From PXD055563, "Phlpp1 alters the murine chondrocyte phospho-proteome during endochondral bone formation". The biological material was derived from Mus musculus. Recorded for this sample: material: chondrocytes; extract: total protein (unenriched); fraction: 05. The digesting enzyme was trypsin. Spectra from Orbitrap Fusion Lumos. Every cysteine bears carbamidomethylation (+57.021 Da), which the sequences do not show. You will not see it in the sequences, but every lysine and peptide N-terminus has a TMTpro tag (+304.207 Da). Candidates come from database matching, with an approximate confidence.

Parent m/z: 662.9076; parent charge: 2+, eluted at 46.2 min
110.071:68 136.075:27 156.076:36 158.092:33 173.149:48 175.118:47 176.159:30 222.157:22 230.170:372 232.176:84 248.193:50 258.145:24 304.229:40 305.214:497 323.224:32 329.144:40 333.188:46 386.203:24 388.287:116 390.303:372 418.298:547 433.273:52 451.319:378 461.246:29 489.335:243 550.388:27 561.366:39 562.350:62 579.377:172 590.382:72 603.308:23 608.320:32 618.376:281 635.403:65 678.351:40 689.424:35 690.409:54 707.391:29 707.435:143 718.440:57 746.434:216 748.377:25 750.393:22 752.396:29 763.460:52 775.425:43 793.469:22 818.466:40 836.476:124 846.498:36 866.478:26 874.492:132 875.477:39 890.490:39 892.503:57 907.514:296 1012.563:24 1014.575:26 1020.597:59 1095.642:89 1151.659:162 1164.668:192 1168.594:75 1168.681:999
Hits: {"LADNGVK": "more likely than not"}
Precursor neutral mass: 1323.801 Da
Matched peaks:
  451.319 y1 +K
  550.388 y2 +V
  836.476 y5 +DNG
  907.514 y6 +A
  418.298 b1 +L
  489.335 b2 +A
  775.425 b5 +DNG
  874.492 b6 +V
  590.382 y3-NH3
  818.466 y5-H2O
  890.490 y6-NH3
  390.303 a1
  846.498 a6
  305.214 whole tag